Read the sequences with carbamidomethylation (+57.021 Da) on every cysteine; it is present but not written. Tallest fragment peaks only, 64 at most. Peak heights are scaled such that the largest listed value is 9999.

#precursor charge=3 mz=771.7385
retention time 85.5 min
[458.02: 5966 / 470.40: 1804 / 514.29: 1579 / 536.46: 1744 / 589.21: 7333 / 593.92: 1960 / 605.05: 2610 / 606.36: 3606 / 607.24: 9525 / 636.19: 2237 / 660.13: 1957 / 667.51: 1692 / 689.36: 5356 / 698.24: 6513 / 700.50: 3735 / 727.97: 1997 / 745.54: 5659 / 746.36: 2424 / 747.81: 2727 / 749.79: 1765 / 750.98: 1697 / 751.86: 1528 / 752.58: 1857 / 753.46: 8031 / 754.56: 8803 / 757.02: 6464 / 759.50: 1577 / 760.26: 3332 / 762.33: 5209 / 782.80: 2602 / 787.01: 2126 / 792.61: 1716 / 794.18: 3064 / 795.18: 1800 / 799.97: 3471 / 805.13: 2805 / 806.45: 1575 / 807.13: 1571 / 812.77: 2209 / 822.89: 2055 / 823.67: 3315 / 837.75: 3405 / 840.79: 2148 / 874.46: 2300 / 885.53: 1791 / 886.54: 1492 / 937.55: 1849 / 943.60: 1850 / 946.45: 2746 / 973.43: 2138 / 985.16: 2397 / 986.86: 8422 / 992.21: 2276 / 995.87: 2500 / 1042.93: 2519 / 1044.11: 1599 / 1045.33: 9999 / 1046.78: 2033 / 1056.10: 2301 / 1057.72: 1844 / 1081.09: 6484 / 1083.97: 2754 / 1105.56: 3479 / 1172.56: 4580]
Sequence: TTPYQIACGISQGLADNTVVAK[Label:13C(6)]
Probability: 65%
Interpreted peaks:
[458.02: 5966 (?) / 470.40: 1804 (?) / 514.29: 1579 (?) / 536.46: 1744 (?) / 589.21: 7333 (?) / 593.92: 1960 (?) / 605.05: 2610 (y12++) / 606.36: 3606 (?) / 607.24: 9525 (?) / 636.19: 2237 (?) / 660.13: 1957 (?) / 667.51: 1692 (?) / 689.36: 5356 (b13++) / 698.24: 6513 (?) / 700.50: 3735 (?) / 727.97: 1997 (?) / 745.54: 5659 (?) / 746.36: 2424 (?) / 747.81: 2727 (?) / 749.79: 1765 (?) / 750.98: 1697 (?) / 751.86: 1528 (?) / 752.58: 1857 (y7) / 753.46: 8031 (?) / 754.56: 8803 (?) / 757.02: 6464 (?) / 759.50: 1577 (?) / 760.26: 3332 (?) / 762.33: 5209 (?) / 782.80: 2602 (?) / 787.01: 2126 (?) / 792.61: 1716 (?) / 794.18: 3064 (?) / 795.18: 1800 (?) / 799.97: 3471 (?) / 805.13: 2805 (?) / 806.45: 1575 (y8-NH3) / 807.13: 1571 (?) / 812.77: 2209 (?) / 822.89: 2055 (?) / 823.67: 3315 (y8) / 837.75: 3405 (?) / 840.79: 2148 (?) / 874.46: 2300 (?) / 885.53: 1791 (?) / 886.54: 1492 (?) / 937.55: 1849 (b18-H2O++) / 943.60: 1850 (?) / 946.45: 2746 (b18++) / 973.43: 2138 (?) / 985.16: 2397 (?) / 986.86: 8422 (?) / 992.21: 2276 (?) / 995.87: 2500 (?) / 1042.93: 2519 (?) / 1044.11: 1599 (?) / 1045.33: 9999 (b20++) / 1046.78: 2033 (?) / 1056.10: 2301 (y20++) / 1057.72: 1844 (?) / 1081.09: 6484 (b21++) / 1083.97: 2754 (?) / 1105.56: 3479 (b10) / 1172.56: 4580 (?)]

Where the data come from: The analysed material came from Mus musculus. Sample details: strain: TtT/GF; material: cultured cells; silac mix: vehicle (light) and TGFβ (heavy); fraction: fraction 8. Cleavage enzyme: trypsin. MS instrument: LTQ Orbitrap. Fragment masses are of low resolution, good to about 0.5 m/z.